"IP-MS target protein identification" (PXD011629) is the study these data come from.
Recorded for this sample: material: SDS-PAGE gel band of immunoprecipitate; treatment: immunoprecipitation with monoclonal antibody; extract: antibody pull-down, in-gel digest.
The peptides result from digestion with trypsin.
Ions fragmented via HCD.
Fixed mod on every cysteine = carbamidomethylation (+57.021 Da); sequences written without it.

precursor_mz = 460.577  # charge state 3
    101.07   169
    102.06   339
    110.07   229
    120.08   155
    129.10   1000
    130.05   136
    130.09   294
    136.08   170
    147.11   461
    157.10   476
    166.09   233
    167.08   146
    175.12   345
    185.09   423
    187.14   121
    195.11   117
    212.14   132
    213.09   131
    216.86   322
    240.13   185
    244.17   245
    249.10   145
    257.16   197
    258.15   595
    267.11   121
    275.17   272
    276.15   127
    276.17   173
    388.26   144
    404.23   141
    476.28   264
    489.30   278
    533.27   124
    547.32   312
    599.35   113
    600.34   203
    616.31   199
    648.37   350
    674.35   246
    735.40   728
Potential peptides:
1. KFQETEQTIQK: 0.99
Calculated monoisotopic mass: 1378.7092 Da | Matched intensity: 46% | Bonds covered: 7 of 10 | Protein's organism: Homo sapiens | Precursor neutral mass: 1378.709 Da | Stretches of unproven order: K1-F2, T5-Q7
Annotated peaks:
| m/z | ion |
|---|---|
| 101.07 | immonium Q |
| 102.06 | immonium E |
| 120.08 | immonium F |
| 129.10 | y1-H2O |
| 130.09 | y1-NH3 |
| 147.11 | y1 |
| 257.16 | y2-H2O |
| 258.15 | y2-NH3 |
| 275.17 | y2 |
| 276.17 | b2 |
| 388.26 | y3 |
| 404.23 | b3 |
| 489.30 | y4 |
| 533.27 | b4 |
| 599.35 | y5-H2O |
| 600.34 | y5-NH3 |
| 616.31 | b5-H2O |